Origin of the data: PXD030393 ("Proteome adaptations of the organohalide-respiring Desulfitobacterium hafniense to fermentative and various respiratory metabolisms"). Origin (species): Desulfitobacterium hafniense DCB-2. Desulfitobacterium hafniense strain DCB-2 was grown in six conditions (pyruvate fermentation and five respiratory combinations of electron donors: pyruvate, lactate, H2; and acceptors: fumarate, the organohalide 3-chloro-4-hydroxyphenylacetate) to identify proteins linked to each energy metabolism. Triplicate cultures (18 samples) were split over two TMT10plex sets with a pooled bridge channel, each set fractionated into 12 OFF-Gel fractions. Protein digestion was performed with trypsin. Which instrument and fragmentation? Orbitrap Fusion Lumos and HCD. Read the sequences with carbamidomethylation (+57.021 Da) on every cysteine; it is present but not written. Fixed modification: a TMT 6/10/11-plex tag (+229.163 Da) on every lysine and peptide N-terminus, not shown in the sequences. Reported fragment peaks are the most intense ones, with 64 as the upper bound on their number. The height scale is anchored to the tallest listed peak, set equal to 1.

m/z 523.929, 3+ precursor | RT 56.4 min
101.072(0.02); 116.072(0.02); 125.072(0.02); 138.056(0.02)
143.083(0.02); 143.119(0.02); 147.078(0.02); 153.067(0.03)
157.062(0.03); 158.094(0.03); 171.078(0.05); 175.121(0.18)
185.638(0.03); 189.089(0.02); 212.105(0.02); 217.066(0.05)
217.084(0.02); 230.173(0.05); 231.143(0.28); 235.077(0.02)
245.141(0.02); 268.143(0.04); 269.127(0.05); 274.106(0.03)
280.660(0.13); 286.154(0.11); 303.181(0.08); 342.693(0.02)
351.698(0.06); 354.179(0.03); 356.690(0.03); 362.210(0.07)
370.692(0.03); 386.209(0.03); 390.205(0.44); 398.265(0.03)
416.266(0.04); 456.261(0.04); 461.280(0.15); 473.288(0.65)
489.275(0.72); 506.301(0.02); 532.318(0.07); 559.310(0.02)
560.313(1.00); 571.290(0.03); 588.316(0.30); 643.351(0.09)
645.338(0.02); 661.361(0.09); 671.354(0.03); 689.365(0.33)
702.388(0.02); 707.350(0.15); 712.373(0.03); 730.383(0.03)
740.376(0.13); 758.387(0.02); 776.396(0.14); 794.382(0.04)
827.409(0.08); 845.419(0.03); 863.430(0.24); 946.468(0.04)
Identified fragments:
m/z 175.121: y1 +R
m/z 303.181: y2 +Q
m/z 416.266: y3 +L
m/z 473.288: y4 +G
m/z 588.316: y5 +D
m/z 689.365: y6 +T
m/z 776.396: y7 +S
m/z 863.430: y8 +S
m/z 390.205: b1 +C
m/z 489.275: b2 +V
m/z 560.313: b3 +A
m/z 707.350: b4 +M[Oxidation]
m/z 794.382: b5 +S
m/z 158.094: y1-NH3
m/z 286.154: y2-NH3
m/z 456.261: y4-NH3
m/z 571.290: y5-NH3
m/z 671.354: y6-H2O
m/z 758.387: y7-H2O
m/z 845.419: y8-H2O
m/z 946.468: y9-CH4SO
m/z 643.351: b4-CH4SO
m/z 730.383: b5-CH4SO
m/z 362.210: a1
m/z 461.280: a2
m/z 532.318: a3
m/z 171.078: int(ST-H2O)
m/z 189.089: int(ST)
m/z 217.066: int(M[Oxidation]S-H2O)
m/z 217.084: int(TD)
m/z 235.077: int(M[Oxidation]S)
m/z 274.106: int(TDG)
m/z 101.072: imm. Q
m/z 230.173: whole tag
Rank 1: CVAM[Oxidation]SSTDGLQR
Confidence: very strong, 99%
Backbone bonds with an ion: 11 of 11
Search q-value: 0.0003
Organism: Desulfitobacterium hafniense
Observed mass: 1568.765 Da